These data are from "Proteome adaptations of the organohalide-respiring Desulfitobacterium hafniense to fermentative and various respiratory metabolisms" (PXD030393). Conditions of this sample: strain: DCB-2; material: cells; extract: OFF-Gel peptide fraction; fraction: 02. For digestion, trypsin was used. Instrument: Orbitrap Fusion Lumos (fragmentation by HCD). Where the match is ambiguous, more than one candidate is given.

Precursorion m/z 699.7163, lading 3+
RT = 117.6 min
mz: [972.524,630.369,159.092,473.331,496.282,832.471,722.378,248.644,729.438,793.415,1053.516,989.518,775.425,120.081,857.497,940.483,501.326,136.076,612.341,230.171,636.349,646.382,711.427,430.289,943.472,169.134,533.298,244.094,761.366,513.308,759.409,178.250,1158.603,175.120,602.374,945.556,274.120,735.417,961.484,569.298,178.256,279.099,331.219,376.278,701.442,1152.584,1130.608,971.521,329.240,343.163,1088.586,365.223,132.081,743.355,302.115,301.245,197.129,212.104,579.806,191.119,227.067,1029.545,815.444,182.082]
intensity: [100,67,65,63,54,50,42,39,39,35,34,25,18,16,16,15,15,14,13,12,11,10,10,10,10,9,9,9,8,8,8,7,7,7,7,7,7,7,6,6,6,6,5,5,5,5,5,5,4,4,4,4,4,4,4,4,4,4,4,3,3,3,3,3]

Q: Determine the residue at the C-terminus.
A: R = arginine.

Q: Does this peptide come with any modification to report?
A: Yes, the peptide bears a TMT 6/10/11-plex tag on the N-terminus and oxidation on M2.

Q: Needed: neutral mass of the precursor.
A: Multiplying (m/z − 1.00728) by 3 gives a neutral mass of 2096.127 Da.

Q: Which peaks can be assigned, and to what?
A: immonium Y (136.08); y1 (175.12); whole tag (230.17); a1 (301.25); b1 (329.24); b3 (533.30); y5 (636.35); b4 (646.38); b5-64 (711.43); y6 (735.42); b5 (775.43); y7-17 (815.44); y7 (832.47); y8 (945.56); b7-64 (989.52); b7 (1053.52); b8-64 (1088.59); b8 (1152.58)

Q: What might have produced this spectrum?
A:
1) [TMT6plex]-VM[Oxidation]GLEYDVLPVANYLR (confidence 99%)

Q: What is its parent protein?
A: Peptidase M24 (Dhaf_2855, B8FXF9), residues 96 to 111.

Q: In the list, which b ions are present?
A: b1, b3, b4, b5, b7 and b8.